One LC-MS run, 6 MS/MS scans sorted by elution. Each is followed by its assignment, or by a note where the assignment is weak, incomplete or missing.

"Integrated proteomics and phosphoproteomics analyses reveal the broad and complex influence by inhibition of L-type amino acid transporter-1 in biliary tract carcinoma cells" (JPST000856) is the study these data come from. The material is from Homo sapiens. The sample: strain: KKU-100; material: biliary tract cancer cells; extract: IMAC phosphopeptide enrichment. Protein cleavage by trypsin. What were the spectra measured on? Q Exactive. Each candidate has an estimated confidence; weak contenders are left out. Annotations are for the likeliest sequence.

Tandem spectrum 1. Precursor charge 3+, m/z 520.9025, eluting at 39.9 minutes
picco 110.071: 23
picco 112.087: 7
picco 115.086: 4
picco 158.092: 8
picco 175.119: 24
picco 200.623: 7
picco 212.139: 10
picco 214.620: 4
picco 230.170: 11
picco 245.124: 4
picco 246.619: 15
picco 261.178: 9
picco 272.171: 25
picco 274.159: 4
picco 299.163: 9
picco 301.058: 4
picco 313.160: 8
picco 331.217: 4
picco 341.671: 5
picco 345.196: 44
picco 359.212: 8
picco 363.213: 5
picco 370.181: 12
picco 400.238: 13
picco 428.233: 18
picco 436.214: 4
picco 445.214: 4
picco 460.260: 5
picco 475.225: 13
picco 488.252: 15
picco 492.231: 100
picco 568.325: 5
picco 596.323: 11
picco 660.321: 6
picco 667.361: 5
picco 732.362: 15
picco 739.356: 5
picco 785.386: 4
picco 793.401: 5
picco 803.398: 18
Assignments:
  175.119 y1
  436.214 y4
  345.196 b1
  492.231 b2
  660.321 b4
  158.092 y1-NH3
  245.124 y2-NH3
  475.225 y5-H2O
  732.362 y8-H3PO4
  803.398 y9-H3PO4
  428.233 b2-CH4SO
  596.323 b4-CH4SO
  667.361 b5-CH4SO
  112.087 Imm-R-NH3
  230.170 whole tag
Best match: [+229.1629]-DM[+15.9949]PAAGS[+79.9663]LGSSSR, probability 50%; alternatively [+229.1629]-DM[+15.9949]PAAGSLGS[+79.9663]SSR, probability 25%; alternatively [+229.1629]-DM[+15.9949]PAAGSLGSS[+79.9663]SR, probability 20%

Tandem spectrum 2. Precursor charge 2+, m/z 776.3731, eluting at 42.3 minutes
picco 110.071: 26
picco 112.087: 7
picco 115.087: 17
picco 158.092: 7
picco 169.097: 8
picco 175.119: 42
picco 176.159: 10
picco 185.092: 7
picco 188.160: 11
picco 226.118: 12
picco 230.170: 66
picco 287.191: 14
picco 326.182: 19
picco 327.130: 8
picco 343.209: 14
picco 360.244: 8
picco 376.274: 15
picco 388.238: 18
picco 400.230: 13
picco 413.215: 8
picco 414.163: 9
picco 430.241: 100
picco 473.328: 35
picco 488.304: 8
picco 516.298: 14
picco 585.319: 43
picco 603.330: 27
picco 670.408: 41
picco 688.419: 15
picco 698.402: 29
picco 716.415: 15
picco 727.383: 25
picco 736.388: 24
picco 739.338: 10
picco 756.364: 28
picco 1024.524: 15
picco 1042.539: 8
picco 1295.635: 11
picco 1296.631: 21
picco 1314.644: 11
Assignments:
  175.119 y1
  343.209 y3
  430.241 y4
  756.364 y7
  287.191 b1
  388.238 b2
  516.298 b3
  158.092 y1-NH3
  326.182 y3-NH3
  413.215 y4-NH3
  739.338 y7-NH3
  585.319 b4-H3PO4
  698.402 b5-H3PO4
  1024.524 b8-H3PO4
  360.244 a2
  488.304 a3
  727.383 p-H3PO4++
  169.097 internal PA
  185.092 internal SP
  327.130 internal PND
  414.163 internal PNDS
  112.087 Imm-R-NH3
  230.170 whole tag
Best match: [+229.1629]-GTQS[+79.9663]IPNDSPAR, probability 99%

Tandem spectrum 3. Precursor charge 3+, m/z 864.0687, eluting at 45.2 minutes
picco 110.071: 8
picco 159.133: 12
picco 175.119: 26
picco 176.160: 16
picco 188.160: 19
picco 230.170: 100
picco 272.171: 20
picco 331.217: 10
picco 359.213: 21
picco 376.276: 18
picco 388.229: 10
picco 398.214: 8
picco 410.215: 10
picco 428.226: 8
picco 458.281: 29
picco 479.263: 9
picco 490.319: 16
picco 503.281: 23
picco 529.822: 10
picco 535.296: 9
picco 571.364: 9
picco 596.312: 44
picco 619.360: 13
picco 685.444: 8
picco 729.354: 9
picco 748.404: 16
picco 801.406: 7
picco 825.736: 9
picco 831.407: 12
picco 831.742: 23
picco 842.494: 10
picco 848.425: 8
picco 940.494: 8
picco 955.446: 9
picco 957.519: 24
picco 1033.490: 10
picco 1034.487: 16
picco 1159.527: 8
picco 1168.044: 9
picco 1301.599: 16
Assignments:
  376.276 y1
  490.319 y2
  619.360 y3
  748.404 y4
  503.281 y6++
  596.312 y8++
  359.213 b1
  458.281 b2
  571.364 b3
  842.494 b5
  957.519 b6
  479.263 b6++
  940.494 b6-NH3
  1301.599 b9-H3PO4
  331.217 a1
  831.407 p-H3PO4+++
  230.170 whole tag
  831.742 p-H3PO4+++ M+1
Best match: [+229.1629]-EVLRDDC[+57.0215]S[+79.9663]DGETREENK[+229.1629], probability 95%

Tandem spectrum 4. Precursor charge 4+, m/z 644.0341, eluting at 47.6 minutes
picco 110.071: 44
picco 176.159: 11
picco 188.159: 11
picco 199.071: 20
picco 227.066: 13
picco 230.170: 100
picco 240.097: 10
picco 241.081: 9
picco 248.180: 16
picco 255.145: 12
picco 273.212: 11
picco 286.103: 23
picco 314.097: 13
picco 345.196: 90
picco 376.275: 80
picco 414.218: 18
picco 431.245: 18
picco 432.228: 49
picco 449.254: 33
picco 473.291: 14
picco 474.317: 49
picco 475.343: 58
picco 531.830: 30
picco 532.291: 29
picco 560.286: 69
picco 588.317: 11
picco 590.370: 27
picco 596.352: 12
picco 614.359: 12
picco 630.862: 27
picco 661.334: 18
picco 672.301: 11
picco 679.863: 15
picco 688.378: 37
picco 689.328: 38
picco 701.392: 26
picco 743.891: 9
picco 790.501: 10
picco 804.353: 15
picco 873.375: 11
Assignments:
  614.359 y5
  701.392 y6
  532.291 b3
  255.145 y2-NH3
  596.352 y5-H2O
  110.071 Imm-H
  230.170 whole tag
Best match: [+229.1629]-TNSS[+79.9663]DSERS[+79.9663]PDLGHSTQIPR, probability 20%; alternatively [+229.1629]-TNSSDS[+79.9663]ERS[+79.9663]PDLGHSTQIPR, probability 15%; alternatively [+229.1629]-TNSS[+79.9663]DS[+79.9663]ERSPDLGHSTQIPR, probability 10%; alternatively none of these, probability 55%

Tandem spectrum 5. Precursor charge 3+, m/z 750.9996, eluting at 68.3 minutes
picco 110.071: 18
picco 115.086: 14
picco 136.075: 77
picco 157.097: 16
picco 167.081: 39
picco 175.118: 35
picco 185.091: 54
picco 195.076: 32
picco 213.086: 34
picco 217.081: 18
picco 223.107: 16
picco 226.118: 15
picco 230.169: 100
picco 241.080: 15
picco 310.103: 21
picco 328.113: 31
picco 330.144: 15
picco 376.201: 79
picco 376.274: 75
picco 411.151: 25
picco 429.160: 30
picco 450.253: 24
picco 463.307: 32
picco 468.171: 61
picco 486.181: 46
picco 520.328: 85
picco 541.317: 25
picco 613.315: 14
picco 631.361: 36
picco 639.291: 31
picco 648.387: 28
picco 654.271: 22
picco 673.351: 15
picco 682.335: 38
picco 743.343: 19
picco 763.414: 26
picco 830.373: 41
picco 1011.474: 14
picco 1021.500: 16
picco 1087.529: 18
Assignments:
  376.274 y1
  463.307 y2
  520.328 y3
  648.387 y4
  763.414 y5
  1021.500 y7
  631.361 y4-NH3
  213.086 b2-H3PO4
  328.113 b3-H3PO4
  429.160 b4-H3PO4
  486.181 b5-H3PO4
  136.075 Imm-Y
  230.169 whole tag
Best match: [+42.0106]-ST[+79.9663]DTGVSLPSYEEDQGSK[+229.1629], probability 35%; alternatively [+42.0106]-S[+79.9663]TDTGVSLPSYEEDQGSK[+229.1629], probability 25%; alternatively [+42.0106]-STDT[+79.9663]GVSLPSYEEDQGSK[+229.1629], probability 15%; alternatively [+42.0106]-STDTGVS[+79.9663]LPSYEEDQGSK[+229.1629], probability 10%

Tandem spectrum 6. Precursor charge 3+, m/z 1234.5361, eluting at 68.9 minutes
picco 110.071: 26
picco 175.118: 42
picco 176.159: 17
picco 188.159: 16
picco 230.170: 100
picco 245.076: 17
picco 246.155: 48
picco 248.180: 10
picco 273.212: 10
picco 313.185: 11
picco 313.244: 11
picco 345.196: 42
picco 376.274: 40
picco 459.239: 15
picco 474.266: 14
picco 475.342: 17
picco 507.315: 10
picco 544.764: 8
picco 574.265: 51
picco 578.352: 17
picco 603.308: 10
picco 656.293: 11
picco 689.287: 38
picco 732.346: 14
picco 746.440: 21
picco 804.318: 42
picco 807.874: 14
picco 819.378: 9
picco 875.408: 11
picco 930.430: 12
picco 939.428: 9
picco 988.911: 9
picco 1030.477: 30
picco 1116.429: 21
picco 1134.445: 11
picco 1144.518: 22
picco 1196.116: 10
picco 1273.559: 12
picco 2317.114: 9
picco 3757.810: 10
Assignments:
  175.118 y1
  246.155 y2
  474.266 y4
  603.308 y5
  732.346 y6
  819.378 y7
  1030.477 y9
  1144.518 y10
  1273.559 y11
  345.196 b1
  459.239 b2
  574.265 b3
  689.287 b4
  804.318 b5
  1116.429 b8-H2O
  230.170 whole tag
Best match: [+229.1629]-DNDDDQSDK[+229.1629]GT[+79.9663]Y[+79.9663]TIELENPNSEEVEAR, probability 25%; alternatively [+229.1629]-DNDDDQSDK[+229.1629]GTY[+79.9663]T[+79.9663]IELENPNSEEVEAR, probability 20%; alternatively [+229.1629]-DNDDDQSDK[+229.1629]GT[+79.9663]YT[+79.9663]IELENPNSEEVEAR, probability 20%; alternatively [+229.1629]-DNDDDQS[+79.9663]DK[+229.1629]GTY[+79.9663]TIELENPNSEEVEAR, probability 10%; alternatively none of these, probability 25%